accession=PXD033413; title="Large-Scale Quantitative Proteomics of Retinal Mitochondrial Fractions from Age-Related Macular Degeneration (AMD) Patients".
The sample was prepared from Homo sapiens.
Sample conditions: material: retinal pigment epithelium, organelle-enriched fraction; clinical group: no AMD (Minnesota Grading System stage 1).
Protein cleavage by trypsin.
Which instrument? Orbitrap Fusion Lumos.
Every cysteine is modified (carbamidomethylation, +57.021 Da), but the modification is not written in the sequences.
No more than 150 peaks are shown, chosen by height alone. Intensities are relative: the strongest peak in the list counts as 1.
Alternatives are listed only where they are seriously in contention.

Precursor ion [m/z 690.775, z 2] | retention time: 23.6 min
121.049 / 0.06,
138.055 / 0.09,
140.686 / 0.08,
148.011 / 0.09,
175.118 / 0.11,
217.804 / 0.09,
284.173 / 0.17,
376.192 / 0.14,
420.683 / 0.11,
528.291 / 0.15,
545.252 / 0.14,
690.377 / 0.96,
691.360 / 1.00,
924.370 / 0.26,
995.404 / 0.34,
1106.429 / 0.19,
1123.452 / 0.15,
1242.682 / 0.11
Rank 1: CPQACICDNSR
ID confidence: 99%
PTMs: only the fixed ones | Matched intensity: 28% | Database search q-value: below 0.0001 | Protein: Chondroadherin-like protein (CHADL, Q6NUI6) | Protein positions: 33-43 | Observed mass: 1379.535 Da | Order not fixed by the main ion series: C1-P2, C5-D8, N9-S10
Fragment ions: 995.40 y8, 924.37 y7, 1106.43 y9-NH3, 1123.45 y9, 376.19 y3, 175.12 y1